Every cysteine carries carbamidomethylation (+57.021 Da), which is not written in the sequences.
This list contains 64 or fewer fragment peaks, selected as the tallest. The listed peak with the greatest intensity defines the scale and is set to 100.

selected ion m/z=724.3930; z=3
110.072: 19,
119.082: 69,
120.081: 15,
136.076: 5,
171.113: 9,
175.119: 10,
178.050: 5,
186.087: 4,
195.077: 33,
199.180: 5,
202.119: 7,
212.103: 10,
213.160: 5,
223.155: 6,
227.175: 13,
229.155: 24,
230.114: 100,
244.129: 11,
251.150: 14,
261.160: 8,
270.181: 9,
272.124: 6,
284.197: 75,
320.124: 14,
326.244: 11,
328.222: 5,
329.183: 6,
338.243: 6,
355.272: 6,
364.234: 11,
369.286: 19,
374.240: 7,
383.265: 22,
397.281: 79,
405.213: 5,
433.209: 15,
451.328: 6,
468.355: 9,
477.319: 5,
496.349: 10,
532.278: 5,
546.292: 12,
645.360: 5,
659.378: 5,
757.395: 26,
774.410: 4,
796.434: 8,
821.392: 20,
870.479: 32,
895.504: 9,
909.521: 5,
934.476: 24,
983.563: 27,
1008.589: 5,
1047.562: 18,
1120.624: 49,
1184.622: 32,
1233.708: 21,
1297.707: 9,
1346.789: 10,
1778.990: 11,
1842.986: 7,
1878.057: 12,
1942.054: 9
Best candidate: TQVGDFLLLHLLGQNM[+15.9949]SLR
Confidence: good
Modified residues: oxidation on M16; Formula: C96H159N27O28S; Calculated mass: 2170.1569 Da; Matched intensity: 56%; Bonds covered: 8 of 18; Measured neutral mass: 2170.157 Da; Order taken from the database: T1-Q2, G4-L8, G13-L18
Matched peaks:
- 110.072: immonium H
- 120.081: immonium F
- 175.119: y1
- 202.119: a2
- 212.103: b2-H2O
- 230.114: b2
- 272.124: internal VGD
- 284.197: internal LLG
- 320.124: internal GDF
- 329.183: b3
- 364.234: internal LLH
- 433.209: internal GDFL
- 477.319: internal LLLH
- 757.395: y7-CH4SO
- 821.392: y7
- 870.479: y8-CH4SO
- 934.476: y8
- 983.563: y9-CH4SO
- 1047.562: y9
- 1120.624: y10-CH4SO
- 1184.622: y10
- 1233.708: y11-CH4SO
- 1297.707: y11
- 1346.789: y12-CH4SO
- 1778.990: y16-CH4SO
- 1842.986: y16
- 1878.057: y17-CH4SO
- 1942.054: y17

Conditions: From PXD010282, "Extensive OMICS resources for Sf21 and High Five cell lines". Species in the dataset: Spodoptera frugiperda and Trichoplusia ni. Conditions of this sample: strain: Sf21; material: cells; extract: tryptic peptides, high pH reversed-phase prefractionated; method: MaxQuant Andromeda peak list, HCD FTMS. Proteins were digested with trypsin. Multiply charged fragments may be listed at their singly charged m/z, since the data were charge-deconvoluted.